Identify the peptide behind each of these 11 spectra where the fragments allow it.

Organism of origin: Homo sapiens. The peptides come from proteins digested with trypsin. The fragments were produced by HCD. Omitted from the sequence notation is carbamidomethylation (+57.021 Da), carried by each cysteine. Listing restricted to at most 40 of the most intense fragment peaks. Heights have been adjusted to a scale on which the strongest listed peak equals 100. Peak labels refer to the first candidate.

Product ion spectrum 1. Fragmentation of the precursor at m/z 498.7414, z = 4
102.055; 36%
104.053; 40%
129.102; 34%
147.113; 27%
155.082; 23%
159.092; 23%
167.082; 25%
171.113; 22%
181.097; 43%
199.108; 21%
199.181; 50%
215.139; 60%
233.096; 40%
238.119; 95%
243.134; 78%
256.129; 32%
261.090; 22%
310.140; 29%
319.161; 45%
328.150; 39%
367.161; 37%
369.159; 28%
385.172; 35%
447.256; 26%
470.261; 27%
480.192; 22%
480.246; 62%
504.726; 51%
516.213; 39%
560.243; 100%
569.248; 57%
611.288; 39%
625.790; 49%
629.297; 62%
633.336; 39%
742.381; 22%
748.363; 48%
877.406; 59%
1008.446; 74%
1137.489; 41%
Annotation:
imm. E	102.055
imm. M	104.053
y1-H2O+	129.102
y1+	147.113
internal-GP	155.082
imm. W	159.092
internal-PT-CO	171.113
internal-PT-H2O	181.097
internal-PT	199.108
internal-EL-CO	215.139
internal-EM-CO	233.096
internal-GPT-H2O	238.119
internal-EL	243.134
internal-GPT	256.129
internal-EM	261.090
internal-PTE-H2O	310.140
y3+	319.161
internal-PTE	328.150
b4-H2O+	369.159
internal-GPTE	385.172
y4+	447.256
y8++	504.726
b5+	516.213
y9-H2O++	560.243
y9++	569.248
b6-H2O+	611.288
y10++	625.790
b6+	629.297
y5+	633.336
b7+	742.381
y6+	748.363
y7+	877.406
y8+	1008.446
y9+	1137.489
Peptide: MGPTELLIEMEDWKGDK
Match probability: 99%
Competing matches: none
Chemical formula: C87H138N20O29S2 | Matched intensity: 87% | Species: Homo sapiens

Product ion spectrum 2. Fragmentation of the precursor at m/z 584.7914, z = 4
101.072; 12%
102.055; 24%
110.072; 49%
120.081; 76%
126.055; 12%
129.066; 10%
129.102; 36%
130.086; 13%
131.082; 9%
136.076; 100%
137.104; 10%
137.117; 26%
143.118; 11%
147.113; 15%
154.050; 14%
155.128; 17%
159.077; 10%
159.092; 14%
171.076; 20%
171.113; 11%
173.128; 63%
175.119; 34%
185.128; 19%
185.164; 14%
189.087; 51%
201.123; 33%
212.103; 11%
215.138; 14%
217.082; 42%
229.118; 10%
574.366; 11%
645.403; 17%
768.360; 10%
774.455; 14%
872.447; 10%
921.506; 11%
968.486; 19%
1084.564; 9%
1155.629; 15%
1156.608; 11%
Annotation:
internal-GA-CO	101.072
imm. E	102.055
imm. H	110.072
imm. F	120.081
internal-GA	129.066
internal-AS-CO	131.082
imm. Y	136.076
internal-VA-CO	143.118
internal-AS	159.077
internal-VA	171.113
y1+	175.119
a2+	189.087
b2+	217.082
y5+	574.366
y6+	645.403
y7+	774.455
y16++	872.447
y8+	921.506
y9+	1084.564
Peptide: SEASAFGASHHVAYFEASAKLR
Match probability: 90%
Competing matches: none
Chemical formula: C104H154N30O32 | Matched intensity: 56% | Species: Homo sapiens

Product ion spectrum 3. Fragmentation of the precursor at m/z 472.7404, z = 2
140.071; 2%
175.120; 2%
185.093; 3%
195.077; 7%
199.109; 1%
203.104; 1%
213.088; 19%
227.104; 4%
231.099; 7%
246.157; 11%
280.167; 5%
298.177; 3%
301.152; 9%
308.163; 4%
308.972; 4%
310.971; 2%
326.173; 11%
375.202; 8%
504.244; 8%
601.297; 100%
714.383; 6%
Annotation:
y1+	175.120
internal-PE-CO	199.109
a2+	203.104
b2-H2O+	213.088
internal-PE	227.104
b2+	231.099
y2+	246.157
y5++	301.152
b3-H2O+	326.173
y3+	375.202
y4+	504.244
y5+	601.297
y6+	714.383
Peptide: ETIPEEAR
Match probability: 99%
Competing matches: none
Chemical formula: C39H65N11O16 | Matched intensity: 86% | Species: Homo sapiens

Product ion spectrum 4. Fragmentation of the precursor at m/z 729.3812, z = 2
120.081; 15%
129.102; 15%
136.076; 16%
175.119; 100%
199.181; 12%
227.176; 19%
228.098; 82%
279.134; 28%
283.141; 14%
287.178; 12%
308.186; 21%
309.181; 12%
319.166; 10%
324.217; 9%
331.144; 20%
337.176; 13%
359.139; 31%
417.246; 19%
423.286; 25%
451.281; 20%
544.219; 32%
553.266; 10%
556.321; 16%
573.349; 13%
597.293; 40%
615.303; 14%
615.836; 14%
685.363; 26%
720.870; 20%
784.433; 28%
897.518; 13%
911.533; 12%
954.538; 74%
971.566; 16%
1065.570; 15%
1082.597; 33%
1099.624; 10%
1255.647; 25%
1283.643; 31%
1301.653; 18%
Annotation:
y1+	175.119
b2+	228.098
a3+	331.144
b3+	359.139
y3+	417.246
b5+	544.219
y4-NH3+	556.321
y4+	573.349
y10++	615.836
y5-NH3+	685.363
precursor-NH3++	720.870
y6-NH3+	784.433
y7-NH3+	897.518
y8-NH3+	954.538
y8+	971.566
y9-NH3+	1082.597
y9+	1099.624
a11+	1255.647
b11+	1283.643
Peptide: (+42.01)-ANMQGLVERLER
Match probability: 99%
Competing matches: none
Chemical formula: C60H104N20O20S | Matched intensity: 63% | Species: Homo sapiens

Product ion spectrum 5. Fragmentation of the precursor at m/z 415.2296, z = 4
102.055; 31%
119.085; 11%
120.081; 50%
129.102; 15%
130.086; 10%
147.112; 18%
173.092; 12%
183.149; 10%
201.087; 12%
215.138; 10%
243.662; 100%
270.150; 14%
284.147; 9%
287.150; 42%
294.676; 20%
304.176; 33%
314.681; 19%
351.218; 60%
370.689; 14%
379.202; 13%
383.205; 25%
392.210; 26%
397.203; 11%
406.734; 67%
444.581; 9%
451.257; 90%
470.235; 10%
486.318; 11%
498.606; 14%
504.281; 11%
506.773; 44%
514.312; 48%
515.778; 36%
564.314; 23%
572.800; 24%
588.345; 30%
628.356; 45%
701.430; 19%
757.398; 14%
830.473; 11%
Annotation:
imm. E	102.055
imm. F	120.081
y1-H2O+	129.102
y1-NH3+	130.086
y1+	147.112
internal-EA-CO	173.092
internal-EA	201.087
b2-NH3+	287.150
y5++	294.676
b2+	304.176
b5++	314.681
y6++	351.218
b6-NH3++	370.689
b6++	379.202
y7-H2O++	406.734
y8++	451.257
b8-H2O++	470.235
a4+	486.318
y13+++	504.281
y9-H2O++	506.773
b4+	514.312
y9++	515.778
y10++	572.800
y5+	588.345
b5+	628.356
y6+	701.430
b6+	757.398
y7+	830.473
Peptide: FRPLNEAEILRGDK
Match probability: 99%
Competing matches: none
Chemical formula: C73H120N22O22 | Matched intensity: 75% | Species: Homo sapiens

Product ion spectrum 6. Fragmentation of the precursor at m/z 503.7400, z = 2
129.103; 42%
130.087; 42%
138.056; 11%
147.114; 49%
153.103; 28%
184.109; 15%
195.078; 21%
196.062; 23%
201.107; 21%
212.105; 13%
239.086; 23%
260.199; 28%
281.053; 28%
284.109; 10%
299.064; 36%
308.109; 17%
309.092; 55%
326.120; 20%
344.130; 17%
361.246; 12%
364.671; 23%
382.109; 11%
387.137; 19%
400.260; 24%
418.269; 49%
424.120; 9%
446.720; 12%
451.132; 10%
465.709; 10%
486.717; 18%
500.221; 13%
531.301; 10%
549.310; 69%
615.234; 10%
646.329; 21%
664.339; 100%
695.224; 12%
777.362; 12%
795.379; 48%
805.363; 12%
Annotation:
y1-H2O+	129.103
y1-NH3+	130.087
y1+	147.114
a2+	184.109
b2-NH3+	195.078
b2+	212.105
y2+	260.199
b3-NH3+	326.120
internal-PMD	344.130
y3+	361.246
y4-H2O+	400.260
y4+	418.269
y8++	446.720
y5-H2O+	531.301
y5+	549.310
y6-H2O+	646.329
y6+	664.339
y7-H2O+	777.362
y7+	795.379
Peptide: NPMDMGTIK
Match probability: 99%
Competing matches: none
Chemical formula: C41H71N11O14S2 | Matched intensity: 60% | Species: Homo sapiens

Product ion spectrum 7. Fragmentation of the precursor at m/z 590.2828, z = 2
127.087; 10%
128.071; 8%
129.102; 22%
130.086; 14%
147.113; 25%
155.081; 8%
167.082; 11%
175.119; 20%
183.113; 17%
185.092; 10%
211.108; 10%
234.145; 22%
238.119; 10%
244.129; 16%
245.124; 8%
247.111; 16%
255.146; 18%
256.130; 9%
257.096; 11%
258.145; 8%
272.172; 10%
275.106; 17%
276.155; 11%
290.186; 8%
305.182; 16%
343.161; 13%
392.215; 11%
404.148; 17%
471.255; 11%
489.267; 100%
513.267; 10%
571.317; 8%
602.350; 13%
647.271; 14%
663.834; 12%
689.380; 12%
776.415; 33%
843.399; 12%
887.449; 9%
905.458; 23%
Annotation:
y1-H2O+	129.102
y1-NH3+	130.086
y1+	147.113
internal-PS-H2O	167.082
internal-PS	185.092
y2+	234.145
internal-PSA-H2O	238.119
a2+	247.111
internal-PSA	256.130
b2-H2O+	257.096
b2+	275.106
y3+	305.182
internal-PSAS	343.161
y4+	392.215
b3+	404.148
y5-H2O+	471.255
y5+	489.267
y6+	602.350
y7+	689.380
y8+	776.415
y9-H2O+	887.449
y9+	905.458
Peptide: (+42.01)-MTESSLPSASK
Match probability: 99%
Competing matches: none
Chemical formula: C48H82N12O20S | Matched intensity: 67% | Species: Homo sapiens

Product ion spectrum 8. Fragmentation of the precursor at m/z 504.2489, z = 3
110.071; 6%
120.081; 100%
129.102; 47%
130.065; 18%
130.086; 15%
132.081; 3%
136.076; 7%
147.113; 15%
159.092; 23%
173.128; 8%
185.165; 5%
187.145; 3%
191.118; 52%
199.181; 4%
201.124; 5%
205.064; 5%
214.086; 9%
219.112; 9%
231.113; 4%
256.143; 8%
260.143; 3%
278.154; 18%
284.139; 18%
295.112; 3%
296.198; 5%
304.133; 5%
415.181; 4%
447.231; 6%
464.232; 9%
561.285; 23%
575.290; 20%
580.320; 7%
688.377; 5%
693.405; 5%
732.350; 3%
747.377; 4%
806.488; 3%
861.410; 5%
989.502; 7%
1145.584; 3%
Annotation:
imm. F	120.081
y1-H2O+	129.102
y1-NH3+	130.086
y1+	147.113
imm. W	159.092
a2+	191.118
internal-M(+15.99)G	205.064
b2+	219.112
internal-WP-CO	256.143
y2-H2O+	260.143
y2+	278.154
internal-WP	284.139
internal-FM(+15.99)	295.112
internal-M(+15.99)GV	304.133
internal-PWM	415.181
y3+	464.232
y4+	561.285
y6+	861.410
y7+	989.502
y9+	1145.584
Peptide: AFM(+15.99)GVKNWPWMK
Match probability: 99%
Competing matches: none
Chemical formula: C72H103N17O15S2 | Matched intensity: 74%

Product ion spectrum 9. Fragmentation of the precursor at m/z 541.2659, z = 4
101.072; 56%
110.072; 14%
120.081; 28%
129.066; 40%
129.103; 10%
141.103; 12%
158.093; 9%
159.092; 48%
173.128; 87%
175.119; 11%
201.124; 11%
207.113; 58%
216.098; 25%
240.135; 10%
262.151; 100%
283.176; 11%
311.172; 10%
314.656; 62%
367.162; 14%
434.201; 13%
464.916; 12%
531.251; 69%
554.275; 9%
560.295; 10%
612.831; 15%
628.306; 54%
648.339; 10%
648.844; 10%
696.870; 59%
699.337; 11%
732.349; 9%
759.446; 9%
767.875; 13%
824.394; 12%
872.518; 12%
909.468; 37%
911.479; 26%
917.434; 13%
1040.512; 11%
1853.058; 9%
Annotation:
a2+	101.072
imm. H	110.072
imm. F	120.081
b2+	129.066
y1-NH3+	158.093
imm. W	159.092
internal-SI-CO	173.128
y1+	175.119
internal-SI	201.124
b3+	216.098
y2+	262.151
b4-H2O+	311.172
y6++	314.656
internal-PPGD	367.162
y4+	434.201
y5+	531.251
y6+	628.306
y7+	699.337
b13++	732.349
b14++	767.875
y15++	824.394
y9+	909.468
y16++	917.434
Peptide: GASIWDTFTHHPLAPPGDSR
Match probability: 99%
Competing matches: none
Chemical formula: C97H140N28O29 | Matched intensity: 72% | Species: Homo sapiens

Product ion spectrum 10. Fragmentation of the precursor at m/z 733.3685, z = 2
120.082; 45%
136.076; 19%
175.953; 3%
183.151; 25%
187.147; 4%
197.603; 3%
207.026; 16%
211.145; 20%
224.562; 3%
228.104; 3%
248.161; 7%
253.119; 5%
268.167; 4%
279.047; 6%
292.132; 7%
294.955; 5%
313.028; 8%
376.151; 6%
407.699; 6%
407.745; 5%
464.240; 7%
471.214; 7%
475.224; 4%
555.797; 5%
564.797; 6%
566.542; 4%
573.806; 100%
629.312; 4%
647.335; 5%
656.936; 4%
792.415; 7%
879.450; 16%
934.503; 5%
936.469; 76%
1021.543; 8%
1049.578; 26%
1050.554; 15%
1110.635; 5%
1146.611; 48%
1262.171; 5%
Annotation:
imm. F	120.082
internal-PL-CO	183.151
internal-PL	211.145
y2+	248.161
internal-PLG	268.167
a3+	292.132
y4+	464.240
y11-H2O++	564.797
y11++	573.806
y12++	647.335
y7+	792.415
y8+	879.450
y9+	936.469
y11+	1146.611
Peptide: N(+0.98)GFPLGSTVQSETK
Match probability: 99%
Competing matches: none
Chemical formula: C63H100N16O24 | Matched intensity: 67% | Species: Homo sapiens

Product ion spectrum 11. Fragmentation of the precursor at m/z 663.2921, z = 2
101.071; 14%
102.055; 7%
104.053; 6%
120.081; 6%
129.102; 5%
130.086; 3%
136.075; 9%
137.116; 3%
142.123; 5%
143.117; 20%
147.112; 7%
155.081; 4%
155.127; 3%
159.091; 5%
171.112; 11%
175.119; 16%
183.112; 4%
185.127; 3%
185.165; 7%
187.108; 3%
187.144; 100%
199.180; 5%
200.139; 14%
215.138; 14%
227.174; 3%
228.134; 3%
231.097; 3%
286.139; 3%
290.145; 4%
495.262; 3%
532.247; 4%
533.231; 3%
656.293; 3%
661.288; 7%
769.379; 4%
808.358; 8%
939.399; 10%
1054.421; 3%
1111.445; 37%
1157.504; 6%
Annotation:
imm. Q	101.071
imm. M	104.053
imm. F	120.081
internal-IG-CO	143.117
internal-IG	171.112
y1+	175.119
a2+	187.144
b2+	215.138
internal-IGD	286.139
y2+	290.145
y4+	532.247
y5+	661.288
y6+	808.358
y7+	939.399
y8+	1054.421
y9+	1111.445
Peptide: TIGDMFQ(+0.98)NQDR
Match probability: 35%
Competing matches: TIGDMFQN(+0.98)QDR (35%); TIGDMFQNQ(+0.98)DR (30%)
Species: Homo sapiens